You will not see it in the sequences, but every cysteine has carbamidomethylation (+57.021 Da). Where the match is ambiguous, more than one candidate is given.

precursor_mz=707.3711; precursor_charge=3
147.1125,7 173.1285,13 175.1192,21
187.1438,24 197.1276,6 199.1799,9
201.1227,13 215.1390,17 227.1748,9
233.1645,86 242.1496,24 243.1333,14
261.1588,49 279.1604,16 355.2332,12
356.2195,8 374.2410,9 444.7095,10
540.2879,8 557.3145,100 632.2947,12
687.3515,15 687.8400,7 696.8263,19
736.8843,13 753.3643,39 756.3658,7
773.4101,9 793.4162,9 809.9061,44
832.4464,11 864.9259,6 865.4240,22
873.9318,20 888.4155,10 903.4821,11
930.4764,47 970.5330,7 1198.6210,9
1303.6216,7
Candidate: FILQLLELFDSEDPRER
Conf.: 0.99
Runners-up: none
PTMs: none
Chemical formula: C96H150N24O30
Monoisotopic mass: 2119.0950 Da
Mass error: -1.6 ppm
Cleavages seen: 9 of 16
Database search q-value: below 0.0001
Order not fixed by the main ion series: F1-I2, L8-D10, S11-D13, P14-E16
Labelled peaks: 175.1192 (y1+), 199.1799 (int(IL-CO)), 215.1390 (int(LE-CO)), 227.1748 (int(IL)), 233.1645 (a2+), 242.1496 (int(LQ)), 243.1333 (int(LE)), 261.1588 (b2+), 279.1604 (y4++), 355.2332 (int(ILQ)), 356.2195 (int(LLE)), 374.2410 (b3+), 444.7095 (y7++), 540.2879 (y4-NH3+), 557.3145 (y4+), 632.2947 (y10++), 696.8263 (y11++), 753.3643 (y12++), 809.9061 (y13++), 864.9259 (y14-H2O++), 865.4240 (y14-NH3++), 873.9318 (y14++), 888.4155 (y7+), 930.4764 (y15++)

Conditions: The sample analysed here came from Nasonia vitripennis. The protein sample was treated with trypsin for digestion. Data were collected on Q Exactive HF.